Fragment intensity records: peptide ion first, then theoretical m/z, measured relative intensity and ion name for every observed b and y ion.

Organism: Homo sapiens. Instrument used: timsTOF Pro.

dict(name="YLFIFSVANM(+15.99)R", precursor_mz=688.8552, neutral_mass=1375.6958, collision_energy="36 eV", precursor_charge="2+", mz=[840.4033, 277.1547, 424.2231, 693.3348, 953.4873, 507.2344, 606.3028, 1100.5558, 436.1973, 870.4760, 537.3071], intensity=[100.00, 81.84, 59.28, 54.44, 41.16, 39.82, 35.84, 30.98, 28.32, 18.14, 11.94], label=["y7+", "b2+", "b3+", "y6+", "y8+", "y4+", "y5+", "y9+", "y3+", "b7+", "b4+"])

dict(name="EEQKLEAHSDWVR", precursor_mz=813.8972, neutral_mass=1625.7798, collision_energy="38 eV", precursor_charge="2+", mz=[387.1510, 515.2460, 460.2667, 999.4643, 628.3301, 828.4098, 575.2936, 662.3256, 1112.5483, 799.3846, 870.4217, 1167.5277, 757.3727, 965.4687], intensity=[100.00, 73.19, 55.66, 52.59, 48.46, 47.41, 43.31, 43.31, 43.31, 41.24, 40.21, 28.86, 24.74, 12.37], label=["b3+", "b4+", "y3+", "y8+", "b5+", "b7+", "y4+", "y5+", "y9+", "y6+", "y7+", "b10+", "b6+", "b8+"])

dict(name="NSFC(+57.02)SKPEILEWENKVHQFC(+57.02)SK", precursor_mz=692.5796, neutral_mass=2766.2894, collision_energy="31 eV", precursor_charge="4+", mz=[574.2875, 796.3698, 532.2475, 973.9751, 638.8088, 806.3614, 909.4538, 453.2185, 349.1506, 852.9117, 509.1813, 931.9407, 669.3025, 1063.4877, 731.8484, 746.3505, 1022.5015], intensity=[100.00, 73.29, 61.08, 55.71, 54.98, 54.98, 47.34, 45.04, 38.94, 38.16, 34.35, 33.59, 28.25, 27.49, 26.71, 25.20, 19.85], label=["y9++", "y12++", "b9++", "y15++", "y10++", "y6+", "y14++", "y7++", "b3+", "y13++", "b4+", "b15++", "y5+", "b9+", "y11++", "b12++", "y16++"])

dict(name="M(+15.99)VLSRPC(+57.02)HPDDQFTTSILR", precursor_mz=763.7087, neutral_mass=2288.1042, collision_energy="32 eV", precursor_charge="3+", mz=[1022.0074, 1071.5416, 646.8277, 662.7923, 965.4655, 997.4706, 860.4117, 690.4145, 837.4829, 965.5414, 800.3558, 360.1952, 1080.5684, 589.3668, 1292.6481, 1195.5953], intensity=[100.00, 75.93, 74.71, 74.71, 67.09, 60.74, 56.98, 50.63, 50.63, 48.10, 41.77, 31.64, 30.37, 27.86, 27.86, 12.66], label=["y17++", "y18++", "y11++", "b11++", "y16++", "b8+", "b7+", "y6+", "y7+", "y8+", "b13++", "b3+", "y9+", "y5+", "y11+", "y10+"])